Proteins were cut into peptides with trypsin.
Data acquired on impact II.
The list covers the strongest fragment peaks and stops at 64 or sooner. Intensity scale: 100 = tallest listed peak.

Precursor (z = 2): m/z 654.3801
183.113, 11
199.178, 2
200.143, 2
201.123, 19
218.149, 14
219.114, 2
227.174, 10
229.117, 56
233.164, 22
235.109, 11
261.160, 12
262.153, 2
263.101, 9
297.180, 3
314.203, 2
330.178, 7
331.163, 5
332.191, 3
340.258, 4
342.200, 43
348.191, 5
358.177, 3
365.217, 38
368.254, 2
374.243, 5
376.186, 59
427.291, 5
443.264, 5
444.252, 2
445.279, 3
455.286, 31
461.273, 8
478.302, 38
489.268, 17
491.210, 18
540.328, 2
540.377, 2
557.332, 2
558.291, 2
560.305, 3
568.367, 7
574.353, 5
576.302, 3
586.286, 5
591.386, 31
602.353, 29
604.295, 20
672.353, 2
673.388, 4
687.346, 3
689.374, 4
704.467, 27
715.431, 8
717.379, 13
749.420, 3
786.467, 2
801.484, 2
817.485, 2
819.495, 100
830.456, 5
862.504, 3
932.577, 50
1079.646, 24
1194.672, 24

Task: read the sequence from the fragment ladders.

From precursor m/z 654.3801 and charge 2+, the neutral mass comes to 1306.746 Da.

The y ions, taken from the C-terminus, build up from water plus a proton (19.018):
y2 218.149: +199.131 = maybe A + K; order not shown
y3 365.217: +147.068 = F
y4 478.302: +113.085 = L/I
y5 591.386: +113.084 = L/I
y6 704.467: +113.081 = L/I
y7 819.495: +115.028 = D
y8 932.577: +113.082 = L/I
y9 1079.646: +147.069 = F
y10 1194.672: +115.026 = D
Step from the final y ion to the whole peptide (MH+): 113.08 = L/I

We read the b series from the N-terminus, starting from a proton (1.007):
b2 229.117: +228.110 = maybe D + L/I, or E + V, or M + P; order not shown
b3 376.186: +147.069 = F
b4 489.268: +113.082 = L/I
b5 604.295: +115.027 = D
b6 717.379: +113.084 = L/I
b7 830.456: +113.077 = L/I

What the steps support is LDFLDLLLF[199.131]; they leave the rest open. I and L are not distinguished.

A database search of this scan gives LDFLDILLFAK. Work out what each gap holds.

199.131: AK, 199.132 by calculation
Peptide mass: 1306.754 Da (calculated).

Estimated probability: 99%
Peak annotations: y2+ (218.149), y3+ (365.217), y4+ (478.302), y5+ (591.386), y6+ (704.467), y7+ (819.495), y8+ (932.577), y9+ (1079.646), y9++ (540.328), y10+ (1194.672), b2+ (229.117), b3+ (376.186), b4+ (489.268), b5+ (604.295), b6+ (717.379), b7+ (830.456), y4-NH3+ (461.273), y5-NH3+ (574.353), y7-H2O+ (801.484), b3-H2O+ (358.177), b5-H2O+ (586.286), a2+ (201.123), a3+ (348.191), a5+ (576.302), int IL-CO (199.178), int FA (219.114), int IL (227.174), int FL-CO (233.164), int DF-CO (235.109), int FL (261.160), int DF (263.101), int ILL (340.258), int LDI (342.200), int LLF (374.243), int LLFA (445.279), int LDIL (455.286), int DFLD (491.210)